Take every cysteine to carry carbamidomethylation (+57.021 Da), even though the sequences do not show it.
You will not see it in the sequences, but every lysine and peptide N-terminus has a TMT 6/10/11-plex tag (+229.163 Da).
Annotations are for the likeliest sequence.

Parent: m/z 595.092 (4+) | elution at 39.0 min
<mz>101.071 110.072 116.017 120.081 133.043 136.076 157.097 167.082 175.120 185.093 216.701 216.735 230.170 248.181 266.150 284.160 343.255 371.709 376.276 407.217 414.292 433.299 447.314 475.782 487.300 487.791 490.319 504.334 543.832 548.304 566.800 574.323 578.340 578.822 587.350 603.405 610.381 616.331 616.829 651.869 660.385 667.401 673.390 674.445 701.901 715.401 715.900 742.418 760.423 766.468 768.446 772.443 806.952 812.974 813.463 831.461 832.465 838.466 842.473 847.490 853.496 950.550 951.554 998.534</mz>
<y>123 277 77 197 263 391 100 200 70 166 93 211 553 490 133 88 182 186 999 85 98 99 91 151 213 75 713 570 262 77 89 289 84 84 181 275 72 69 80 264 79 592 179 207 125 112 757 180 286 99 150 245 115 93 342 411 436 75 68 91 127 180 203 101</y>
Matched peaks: y1 376.28 | y2 490.32 | y3 603.41 | y4 674.45 | b5(2+) 543.83 | b6(2+) 587.35 | b7(2+) 651.87 | b8(2+) 715.90 | b9(2+) 772.44 | b6-H2O(2+) 578.34 | imm(Q) 101.07 | imm(C(cam)) 133.04 | cleaved tag 230.17
Peptide call: EKEQISEQLCALNK [confident, 99%]
PTMs: only the fixed ones
Explained intensity: 35%
Cleavages seen: 9 of 13
Protein match: Microtubule-actin cross-linking factor 1 (Macf1, D3ZHV2)
Order taken from the database: E1-I5
Another precursor seems to contribute: IACVSAPSVYQK [z=3] - b2 414.29 | y2 504.33 | b3 574.32 | y3 667.40 | b4 673.39 | b5 760.42 | y4 766.47 | b6 831.46 | y5 853.50 | y6 950.55

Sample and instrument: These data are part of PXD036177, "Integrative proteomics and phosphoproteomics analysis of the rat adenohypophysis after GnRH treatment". The sample was taken from Rattus norvegicus. Recorded for this sample: material: adenohypophysis; multiplexed conditions: negative control and GnRH (gonadorelin) treated. Enzymatic digestion was performed using trypsin. How were the spectra acquired? On Q Exactive HF, using HCD.